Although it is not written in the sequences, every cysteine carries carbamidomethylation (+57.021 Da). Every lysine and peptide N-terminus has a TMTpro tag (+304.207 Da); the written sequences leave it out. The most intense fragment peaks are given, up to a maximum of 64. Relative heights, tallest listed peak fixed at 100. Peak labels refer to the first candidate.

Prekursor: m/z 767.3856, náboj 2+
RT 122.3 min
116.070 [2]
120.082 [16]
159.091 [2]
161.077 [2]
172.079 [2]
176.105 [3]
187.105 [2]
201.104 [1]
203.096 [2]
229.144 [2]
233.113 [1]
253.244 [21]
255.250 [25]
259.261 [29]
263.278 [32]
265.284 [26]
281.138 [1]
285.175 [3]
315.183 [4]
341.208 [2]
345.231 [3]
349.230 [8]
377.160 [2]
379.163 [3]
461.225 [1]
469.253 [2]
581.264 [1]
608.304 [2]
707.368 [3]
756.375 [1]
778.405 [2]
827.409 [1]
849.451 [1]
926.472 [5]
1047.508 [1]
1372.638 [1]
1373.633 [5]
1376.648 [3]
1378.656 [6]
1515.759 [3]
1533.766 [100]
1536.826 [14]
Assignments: y(3) +FFR = 469.253 | y(6) +ASE = 756.375 | y(7) +A = 827.409 | y(8) +V = 926.472 | b(3) +GMD = 608.304 | b(4) +V = 707.368 | b(5) +A = 778.405 | b(6) +A = 849.451 | y(4)-NH3 = 581.264 | b(8)-H2O = 1047.508 | precursor = 1533.766 | imm(F) = 120.082
Rank 1: GMDVAASEFFR
Chance of being right: 85%
Other possibilities: nothing close
Molecular formula: C62[13C]7H105N15[15N]2O20S
Error: -3.4 ppm
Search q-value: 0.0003
Cleavage: one end was not made by the enzyme

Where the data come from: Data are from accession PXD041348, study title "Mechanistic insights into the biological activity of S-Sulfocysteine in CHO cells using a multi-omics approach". Sample organism: Cricetulus griseus. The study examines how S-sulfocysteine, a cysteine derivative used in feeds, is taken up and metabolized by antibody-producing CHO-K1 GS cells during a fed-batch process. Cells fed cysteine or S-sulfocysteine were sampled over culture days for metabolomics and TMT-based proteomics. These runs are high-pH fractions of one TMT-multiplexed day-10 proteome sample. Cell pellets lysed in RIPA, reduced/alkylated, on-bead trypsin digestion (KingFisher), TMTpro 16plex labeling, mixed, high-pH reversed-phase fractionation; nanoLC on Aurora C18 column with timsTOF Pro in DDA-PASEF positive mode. Recorded for this sample: run type: fraction series; strain: CHO-K1 GS; material: cells; extract: tryptic peptides, high pH reversed-phase fraction; fraction: fraction 3. Protease: trypsin. The instrument was timsTOF Pro.